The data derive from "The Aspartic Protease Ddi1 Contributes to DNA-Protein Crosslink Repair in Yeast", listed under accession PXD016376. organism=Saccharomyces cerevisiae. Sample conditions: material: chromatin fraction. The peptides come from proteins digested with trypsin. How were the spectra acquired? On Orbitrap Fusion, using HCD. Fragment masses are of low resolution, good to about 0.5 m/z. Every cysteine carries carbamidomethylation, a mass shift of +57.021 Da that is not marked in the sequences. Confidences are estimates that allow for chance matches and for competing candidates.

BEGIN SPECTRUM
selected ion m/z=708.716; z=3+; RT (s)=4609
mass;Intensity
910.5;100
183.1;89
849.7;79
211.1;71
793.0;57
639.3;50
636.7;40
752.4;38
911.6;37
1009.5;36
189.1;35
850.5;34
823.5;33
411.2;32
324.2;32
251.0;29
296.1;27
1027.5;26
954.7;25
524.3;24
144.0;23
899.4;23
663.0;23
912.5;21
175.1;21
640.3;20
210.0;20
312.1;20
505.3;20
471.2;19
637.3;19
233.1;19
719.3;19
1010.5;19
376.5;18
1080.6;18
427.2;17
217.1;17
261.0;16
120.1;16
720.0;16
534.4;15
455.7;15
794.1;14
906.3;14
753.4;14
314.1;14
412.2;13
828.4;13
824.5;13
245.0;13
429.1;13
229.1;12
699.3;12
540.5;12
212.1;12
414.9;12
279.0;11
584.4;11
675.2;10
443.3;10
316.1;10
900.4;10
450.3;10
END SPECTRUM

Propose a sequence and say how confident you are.
DTPILFLDEAVSALDIVHR, probability 99%

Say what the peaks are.
175.1 is y1; 312.1 is y2; 411.2 is y3; 524.3 is y4; 639.3 is y5; 752.4 is y6; 823.5 is y7; 910.5 is y8; 1009.5 is y9; 505.3 is y9 2+; 1080.6 is y10; 663.0 is y12 2+; 719.3 is y13 2+; 793.0 is y14 2+; 849.7 is y15 2+; 954.7 is y17 2+; 636.7 is y17 3+; 217.1 is b2; 314.1 is b3; 427.2 is b4; 296.1 is b3-H2O; 189.1 is a2; 120.1 is Imm-F; 640.3 is y5 M+1; 753.4 is y6 M+1; 824.5 is y7 M+1; 911.6 is y8 M+1; 1010.5 is y9 M+1